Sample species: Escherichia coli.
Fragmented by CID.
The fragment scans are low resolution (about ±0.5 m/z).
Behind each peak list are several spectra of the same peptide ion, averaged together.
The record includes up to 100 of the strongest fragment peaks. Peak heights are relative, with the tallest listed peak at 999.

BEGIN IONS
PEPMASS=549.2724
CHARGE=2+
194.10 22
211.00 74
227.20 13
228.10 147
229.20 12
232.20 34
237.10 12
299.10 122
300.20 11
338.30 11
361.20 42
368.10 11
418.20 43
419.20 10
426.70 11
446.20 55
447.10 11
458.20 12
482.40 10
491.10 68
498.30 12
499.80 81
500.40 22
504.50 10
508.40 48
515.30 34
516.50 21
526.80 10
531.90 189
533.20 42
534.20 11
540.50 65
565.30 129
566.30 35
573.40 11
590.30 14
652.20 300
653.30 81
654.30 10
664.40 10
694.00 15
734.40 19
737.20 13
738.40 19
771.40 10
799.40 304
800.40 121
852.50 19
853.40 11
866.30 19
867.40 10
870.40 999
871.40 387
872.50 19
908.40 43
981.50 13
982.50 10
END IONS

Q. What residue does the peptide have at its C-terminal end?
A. That is arginine (R).

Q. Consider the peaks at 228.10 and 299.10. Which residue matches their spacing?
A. Gap: 71.00 | Match: alanine (A) | Residue mass: 71.04

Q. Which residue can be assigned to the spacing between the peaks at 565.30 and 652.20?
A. The two peaks differ by 86.90; this matches serine (S), residue mass 87.03.

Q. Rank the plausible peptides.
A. VQAFSGFEGR
ID confidence: very strong
Runners-up: -

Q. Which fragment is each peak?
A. 211.00 b2-17, 228.10 b2, 232.20 y2, 299.10 b3, 361.20 y3, 418.20 a4, 446.20 b4, 447.10 b4+i, 499.80 y9^2, 508.40 y4, 515.30 b5-18, 533.20 b5, 534.20 b5+i, 540.50 precursor-18^2, 565.30 y5, 566.30 y5+i, 652.20 y6, 653.30 y6+i, 799.40 y7, 800.40 y7+i, 870.40 y8, 871.40 y8+i

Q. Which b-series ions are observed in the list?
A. b2, b3, b4 and b5.

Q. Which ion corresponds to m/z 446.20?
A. That's b4 at m/z 446.20, in other words the first 4 residues (VQAF), charge 1+.